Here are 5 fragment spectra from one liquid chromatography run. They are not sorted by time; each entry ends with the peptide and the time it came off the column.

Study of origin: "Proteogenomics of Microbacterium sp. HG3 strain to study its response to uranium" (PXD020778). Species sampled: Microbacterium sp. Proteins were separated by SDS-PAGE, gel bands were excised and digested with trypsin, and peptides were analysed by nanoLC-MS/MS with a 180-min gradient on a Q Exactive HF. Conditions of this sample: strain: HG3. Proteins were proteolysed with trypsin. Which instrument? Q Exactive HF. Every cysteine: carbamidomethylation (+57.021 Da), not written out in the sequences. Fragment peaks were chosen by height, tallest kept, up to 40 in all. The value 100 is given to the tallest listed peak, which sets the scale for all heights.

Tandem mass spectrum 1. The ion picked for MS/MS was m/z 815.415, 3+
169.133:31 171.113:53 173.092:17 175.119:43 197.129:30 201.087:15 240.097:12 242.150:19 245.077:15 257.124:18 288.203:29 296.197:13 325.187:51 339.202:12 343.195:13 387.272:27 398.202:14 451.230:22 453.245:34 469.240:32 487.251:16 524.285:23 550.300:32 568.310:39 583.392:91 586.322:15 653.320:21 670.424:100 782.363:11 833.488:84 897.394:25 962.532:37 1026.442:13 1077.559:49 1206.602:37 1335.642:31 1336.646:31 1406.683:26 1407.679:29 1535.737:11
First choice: AVATGSVPVQQAEEDEYSPVVIR
Confidence: 99%
Close rivals: none found
What each peak is:
169.133 31 internal VP-CO
171.113 53 b2
173.092 17 internal AT
175.119 43 y1
197.129 30 internal VP
201.087 15 internal AE
240.097 12 ?
242.150 19 b3
245.077 15 internal ED
257.124 18 internal QQ
288.203 29 y2
296.197 13 internal VPV
325.187 51 b4-H2O
339.202 12 ?
343.195 13 b4
387.272 27 y3
398.202 14 ?
451.230 22 ?
453.245 34 internal PVQQ
469.240 32 b6-H2O
487.251 16 b6
524.285 23 internal PVQQA
550.300 32 ?
568.310 39 b7-H2O
583.392 91 y5
586.322 15 b7
653.320 21 ?
670.424 100 y6
782.363 11 ?
833.488 84 y7
897.394 25 ?
962.532 37 y8
1026.442 13 ?
1077.559 49 y9
1206.602 37 y10
1335.642 31 y11
1336.646 31 y11 isotope
1406.683 26 y12
1407.679 29 y12 isotope
1535.737 11 ?
tR = 65.1 min

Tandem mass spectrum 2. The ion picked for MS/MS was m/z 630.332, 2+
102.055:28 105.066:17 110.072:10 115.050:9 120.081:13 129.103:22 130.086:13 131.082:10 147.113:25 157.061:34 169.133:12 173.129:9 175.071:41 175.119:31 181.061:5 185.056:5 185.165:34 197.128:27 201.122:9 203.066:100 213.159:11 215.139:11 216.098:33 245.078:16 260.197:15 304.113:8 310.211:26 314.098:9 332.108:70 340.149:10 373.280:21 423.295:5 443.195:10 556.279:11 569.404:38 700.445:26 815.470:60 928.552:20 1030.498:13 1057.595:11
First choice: SDEIDMPVLLK
Confidence: 99%
Close rivals: none found
What each peak is:
102.055 28 imm. E
105.066 17 ?
110.072 10 ?
115.050 9 ?
120.081 13 ?
129.103 22 y1-H2O
130.086 13 y1-NH3
131.082 10 ?
147.113 25 y1
157.061 34 ?
169.133 12 internal PV-CO
173.129 9 ?
175.071 41 a2
175.119 31 ?
181.061 5 ?
185.056 5 b2-H2O
185.165 34 internal VL-CO
197.128 27 internal PV
201.122 9 ?
203.066 100 b2
213.159 11 internal VL
215.139 11 ?
216.098 33 ?
245.078 16 internal DE
260.197 15 y2
304.113 8 a3
310.211 26 internal PVL
314.098 9 b3-H2O
332.108 70 b3
340.149 10 ?
373.280 21 y3
423.295 5 internal PVLL
443.195 10 internal DMPV
556.279 11 ?
569.404 38 y5
700.445 26 y6
815.470 60 y7
928.552 20 y8
1030.498 13 ?
1057.595 11 y9
tR = 76.7 min

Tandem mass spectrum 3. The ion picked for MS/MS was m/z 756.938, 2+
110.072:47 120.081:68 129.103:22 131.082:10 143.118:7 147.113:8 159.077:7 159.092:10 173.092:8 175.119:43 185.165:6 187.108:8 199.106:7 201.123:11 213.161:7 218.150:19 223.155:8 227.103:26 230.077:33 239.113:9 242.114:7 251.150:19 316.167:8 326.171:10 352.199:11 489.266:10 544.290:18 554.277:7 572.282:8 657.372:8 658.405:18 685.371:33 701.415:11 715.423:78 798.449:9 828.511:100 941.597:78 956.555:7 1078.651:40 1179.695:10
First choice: VSFTHLIGWALIR
Confidence: 99%
Close rivals: none found
What each peak is:
110.072 47 imm. H
120.081 68 imm. F
129.103 22 ?
131.082 10 ?
143.118 7 ?
147.113 8 ?
159.077 7 ?
159.092 10 imm. W
173.092 8 ?
175.119 43 y1
185.165 6 ?
187.108 8 b2
199.106 7 ?
201.123 11 ?
213.161 7 ?
218.150 19 ?
223.155 8 internal HL-CO
227.103 26 ?
230.077 33 ?
239.113 9 internal TH
242.114 7 ?
251.150 19 internal HL
316.167 8 b3-H2O
326.171 10 ?
352.199 11 internal THL
489.266 10 ?
544.290 18 a5
554.277 7 b5-H2O
572.282 8 b5
657.372 8 a6
658.405 18 y5
685.371 33 b6
701.415 11 ?
715.423 78 y6
798.449 9 b7
828.511 100 y7
941.597 78 y8
956.555 7 ?
1078.651 40 y9
1179.695 10 y10
tR = 92.0 min

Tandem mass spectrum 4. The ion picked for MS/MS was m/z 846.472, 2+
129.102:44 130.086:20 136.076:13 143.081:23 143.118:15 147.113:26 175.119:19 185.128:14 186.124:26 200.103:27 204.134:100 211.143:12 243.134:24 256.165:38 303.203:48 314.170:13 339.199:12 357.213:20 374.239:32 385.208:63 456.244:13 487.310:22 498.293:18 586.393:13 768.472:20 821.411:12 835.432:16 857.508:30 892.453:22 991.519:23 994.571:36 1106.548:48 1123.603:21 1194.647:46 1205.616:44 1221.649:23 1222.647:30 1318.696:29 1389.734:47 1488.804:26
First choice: AAIEIAEHGVDVLAVGK
Confidence: 99%
Close rivals: none found
What each peak is:
129.102 44 y1-H2O
130.086 20 y1-NH3
136.076 13 ?
143.081 23 b2
143.118 15 ?
147.113 26 y1
175.119 19 ?
185.128 14 internal AI
186.124 26 y2-H2O
200.103 27 ?
204.134 100 y2
211.143 12 ?
243.134 24 internal IE
256.165 38 b3
303.203 48 y3
314.170 13 internal AIE
339.199 12 ?
357.213 20 y4-NH3
374.239 32 y4
385.208 63 b4
456.244 13 ?
487.310 22 ?
498.293 18 b5
586.393 13 y6
768.472 20 ?
821.411 12 ?
835.432 16 b8
857.508 30 y9
892.453 22 b9
991.519 23 b10
994.571 36 y10
1106.548 48 b11
1123.603 21 y11
1194.647 46 y12
1205.616 44 b12
1221.649 23 ?
1222.647 30 ?
1318.696 29 b13
1389.734 47 b14
1488.804 26 b15
tR = 65.5 min

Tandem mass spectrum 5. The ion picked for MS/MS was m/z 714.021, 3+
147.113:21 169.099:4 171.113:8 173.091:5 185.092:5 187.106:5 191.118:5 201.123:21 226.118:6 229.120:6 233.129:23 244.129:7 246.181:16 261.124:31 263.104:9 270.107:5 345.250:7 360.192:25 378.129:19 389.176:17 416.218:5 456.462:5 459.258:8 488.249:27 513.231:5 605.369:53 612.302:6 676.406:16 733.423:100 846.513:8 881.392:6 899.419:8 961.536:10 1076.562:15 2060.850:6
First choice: AATTADVESAFDDLGAPYVVK
Confidence: 99%
Close rivals: none found
What each peak is:
147.113 21 y1
169.099 4 internal AP
171.113 8 internal LG
173.091 5 internal AT
185.092 5 ?
187.106 5 ?
191.118 5 ?
201.123 21 internal VE-CO
226.118 6 b3-H2O
229.120 6 internal VE
233.129 23 internal PY-CO
244.129 7 b3
246.181 16 y2
261.124 31 internal PY
263.104 9 internal FD
270.107 5 ?
345.250 7 y3
360.192 25 internal PYV
378.129 19 internal FDD
389.176 17 ?
416.218 5 b5
456.462 5 ?
459.258 8 internal PYVV
488.249 27 ?
513.231 5 b6-H2O
605.369 53 y5
612.302 6 b7-H2O
676.406 16 y6
733.423 100 y7
846.513 8 y8
881.392 6 ?
899.419 8 b10-H2O
961.536 10 y9
1076.562 15 y10
2060.850 6 ?
tR = 92.4 min